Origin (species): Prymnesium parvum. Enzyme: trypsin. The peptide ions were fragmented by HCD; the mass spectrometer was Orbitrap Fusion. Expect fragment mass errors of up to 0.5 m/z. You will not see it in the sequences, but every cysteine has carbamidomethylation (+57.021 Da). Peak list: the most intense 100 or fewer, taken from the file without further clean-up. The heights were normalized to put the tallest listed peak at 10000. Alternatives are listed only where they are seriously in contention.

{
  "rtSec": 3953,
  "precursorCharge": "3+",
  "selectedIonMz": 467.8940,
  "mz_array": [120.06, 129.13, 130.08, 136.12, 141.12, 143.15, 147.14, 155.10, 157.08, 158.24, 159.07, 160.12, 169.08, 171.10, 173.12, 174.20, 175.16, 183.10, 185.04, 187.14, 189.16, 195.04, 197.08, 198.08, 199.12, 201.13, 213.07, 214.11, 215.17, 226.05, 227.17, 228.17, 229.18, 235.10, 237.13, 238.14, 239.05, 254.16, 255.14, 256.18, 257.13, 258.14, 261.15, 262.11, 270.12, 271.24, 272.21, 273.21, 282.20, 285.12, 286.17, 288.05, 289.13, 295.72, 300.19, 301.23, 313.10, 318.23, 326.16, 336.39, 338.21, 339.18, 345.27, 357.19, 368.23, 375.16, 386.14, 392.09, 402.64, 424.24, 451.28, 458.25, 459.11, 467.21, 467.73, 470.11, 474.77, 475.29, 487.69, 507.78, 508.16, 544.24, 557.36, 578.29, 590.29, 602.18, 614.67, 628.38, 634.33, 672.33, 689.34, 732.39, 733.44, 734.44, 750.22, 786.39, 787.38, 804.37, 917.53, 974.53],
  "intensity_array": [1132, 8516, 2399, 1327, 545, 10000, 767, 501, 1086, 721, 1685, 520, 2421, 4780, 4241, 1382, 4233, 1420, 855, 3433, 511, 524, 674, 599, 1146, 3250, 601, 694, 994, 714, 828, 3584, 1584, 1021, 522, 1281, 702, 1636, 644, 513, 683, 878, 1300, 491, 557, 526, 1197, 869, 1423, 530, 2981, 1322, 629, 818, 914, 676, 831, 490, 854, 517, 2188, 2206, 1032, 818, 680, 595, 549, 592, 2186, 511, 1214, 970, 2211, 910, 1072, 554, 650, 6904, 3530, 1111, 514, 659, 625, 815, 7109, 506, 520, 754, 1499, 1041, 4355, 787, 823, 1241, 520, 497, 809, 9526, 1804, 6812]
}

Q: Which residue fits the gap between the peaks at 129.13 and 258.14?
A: The residue mass of glutamate (E) is 129.04, which matches the gap of 129.01.

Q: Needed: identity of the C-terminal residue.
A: R = arginine.

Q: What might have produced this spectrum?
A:
* GAEGLGLDVDHYR, 0.99

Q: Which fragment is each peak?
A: 129.13 [b2], 136.12 [immonium Y], 175.16 [y1], 238.14 [y3²⁺], 258.14 [b3], 295.72 [y4²⁺], 338.21 [y2], 345.27 [y5²⁺], 357.19 [b8²⁺], 402.64 [y6²⁺], 458.25 [y3-NH3], 459.11 [y7²⁺], 475.29 [y3], 487.69 [y8²⁺], 544.24 [y9²⁺], 590.29 [y4], 672.33 [y5-NH3], 689.34 [y5], 786.39 [y6-H2O], 787.38 [y6-NH3], 804.37 [y6], 917.53 [y7], 974.53 [y8]